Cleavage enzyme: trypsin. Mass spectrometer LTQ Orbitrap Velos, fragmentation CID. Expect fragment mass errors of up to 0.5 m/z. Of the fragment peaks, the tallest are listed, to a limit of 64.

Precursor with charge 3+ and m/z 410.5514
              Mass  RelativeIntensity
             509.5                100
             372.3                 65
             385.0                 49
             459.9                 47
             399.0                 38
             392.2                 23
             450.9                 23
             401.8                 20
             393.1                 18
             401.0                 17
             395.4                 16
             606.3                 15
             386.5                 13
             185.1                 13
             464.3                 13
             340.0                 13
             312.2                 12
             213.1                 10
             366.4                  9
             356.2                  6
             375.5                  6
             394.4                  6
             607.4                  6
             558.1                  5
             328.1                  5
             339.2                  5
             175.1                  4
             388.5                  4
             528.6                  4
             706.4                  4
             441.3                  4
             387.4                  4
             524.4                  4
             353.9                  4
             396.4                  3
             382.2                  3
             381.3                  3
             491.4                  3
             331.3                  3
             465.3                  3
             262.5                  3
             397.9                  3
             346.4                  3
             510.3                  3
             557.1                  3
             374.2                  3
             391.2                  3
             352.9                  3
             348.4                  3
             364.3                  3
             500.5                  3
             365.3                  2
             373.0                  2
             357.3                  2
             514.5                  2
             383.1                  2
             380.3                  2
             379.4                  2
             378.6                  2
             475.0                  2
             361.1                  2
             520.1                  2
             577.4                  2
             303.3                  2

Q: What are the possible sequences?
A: DPVEQHLVHR (0.99)

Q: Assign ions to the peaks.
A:
y(8)++	509.5
y(9)+++	372.3
y(7)++ or b(8)++	459.9
b(8)-H2O++ or y(7)-H2O++	450.9
y(6)++	395.4
a(2)+	185.1
y(8)+++	340.0
y(2)+ or b(3)+	312.2
b(2)+	213.1
y(1)+	175.1
b(6)+	706.4
b(4)+	441.3
y(4)+	524.4

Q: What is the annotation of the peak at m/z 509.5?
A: The peak at m/z 509.5 comes from y(8)++, that is, the last 8 residues (VEQHLVHR), charge 2+.

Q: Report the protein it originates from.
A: ABC transporter permease (JK351_14505, A0A8T5CEL9), residues 53 to 62.

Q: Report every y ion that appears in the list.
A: y1, y4, y6, y8 and y9.